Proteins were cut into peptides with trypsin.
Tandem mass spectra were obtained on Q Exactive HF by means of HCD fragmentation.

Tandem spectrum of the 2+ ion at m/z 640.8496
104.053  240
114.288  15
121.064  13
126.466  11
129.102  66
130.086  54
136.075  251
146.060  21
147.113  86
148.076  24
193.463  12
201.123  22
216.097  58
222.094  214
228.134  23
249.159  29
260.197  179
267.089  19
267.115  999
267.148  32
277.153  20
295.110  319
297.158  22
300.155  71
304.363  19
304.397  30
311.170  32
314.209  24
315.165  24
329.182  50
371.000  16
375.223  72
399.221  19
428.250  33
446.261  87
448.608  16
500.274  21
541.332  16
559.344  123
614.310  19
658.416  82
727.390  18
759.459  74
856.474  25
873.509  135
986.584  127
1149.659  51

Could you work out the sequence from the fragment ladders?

The precursor at m/z 640.8496 with charge 2+ has a neutral mass of 1279.685 Da.

y ions: C-terminus first, starting mass water plus a proton (19.018):
y1 147.113: +128.095 = K
y2 260.197: +113.084 = L/I
y3 375.223: +115.026 = D
y4 446.261: +71.038 = A
y5 559.344: +113.083 = L/I
y6 658.416: +99.072 = V
y7 759.459: +101.043 = T
y8 873.509: +114.050 = N
y9 986.584: +113.075 = L/I
y10 1149.659: +163.075 = Y
The gap from the last y ion to the whole peptide (MH+) is 131.03, which corresponds to M

The assignment is MYLNTVLADIK, and calculation gives its mass as 1279.685 Da. Note that the steps do not separate L from I.

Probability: 99%
Assigned peaks: Imm-M = 104.053, y1-H2O = 129.102, y1-NH3 = 130.086, Imm-Y = 136.075, y1 = 147.113, internal TV = 201.123, internal NT = 216.097, internal LN = 228.134, internal YL-CO = 249.159, y2 = 260.197, a2 = 267.115, internal YL = 277.153, b2 = 295.110, internal NTV-H2O = 297.158, internal LAD = 300.155, internal LNT-H2O = 311.170, internal TVL = 314.209, internal NTV = 315.165, internal LNT = 329.182, y3 = 375.223, internal VLAD = 399.221, y4-H2O = 428.250, y4 = 446.261, y5-H2O = 541.332, y5 = 559.344, y6 = 658.416, y7 = 759.459, y8-NH3 = 856.474, y8 = 873.509, y9 = 986.584, y10 = 1149.659